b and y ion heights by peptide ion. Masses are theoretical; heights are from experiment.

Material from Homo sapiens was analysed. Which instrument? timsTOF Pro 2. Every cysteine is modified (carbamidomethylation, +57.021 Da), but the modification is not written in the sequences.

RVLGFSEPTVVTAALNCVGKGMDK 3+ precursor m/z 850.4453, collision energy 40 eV
393.180; 322 = y3
395.216; 375 = b7²⁺
450.202; 478 = y4
494.267; 527 = b9²⁺
543.801; 581 = b10²⁺
561.276; 397 = y10²⁺
573.351; 478 = b5
578.297; 344 = y5
593.335; 1000 = b11²⁺
632.313; 540 = y12²⁺
635.318; 254 = y6
643.859; 295 = b12²⁺
679.377; 397 = b13²⁺
682.837; 688 = y13²⁺
714.896; 554 = b14²⁺
732.371; 362 = y14²⁺
734.387; 268 = y7
771.438; 303 = b15²⁺
789.425; 254 = b7
832.429; 192 = y16²⁺
880.955; 585 = y17²⁺
894.417; 379 = y8
908.475; 438 = b17²⁺
987.526; 402 = b9
988.993; 397 = y19²⁺
1008.460; 290 = y9
1086.594; 308 = b10
1121.544; 322 = y10
1185.663; 112 = b11
1192.581; 268 = y11
1202.112; 281 = b23²⁺
1263.618; 384 = y12
1364.666; 496 = y13
1428.785; 188 = b14

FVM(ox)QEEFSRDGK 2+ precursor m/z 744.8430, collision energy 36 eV
394.180; 692 = b3
475.262; 915 = y4
562.294; 991 = y5
651.281; 658 = b5
709.363; 658 = y6
838.405; 1000 = y7
967.448; 77 = y8
1014.424; 915 = b8
1095.506; 752 = y9
1242.542; 658 = y10
1285.552; 624 = b10

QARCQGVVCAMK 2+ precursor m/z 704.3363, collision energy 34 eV
608.289; 854 = y5
764.379; 698 = y7
800.383; 688 = b7
892.438; 1000 = y8
899.452; 469 = b8
1059.482; 375 = b9
1130.519; 552 = b10
1261.560; 875 = b11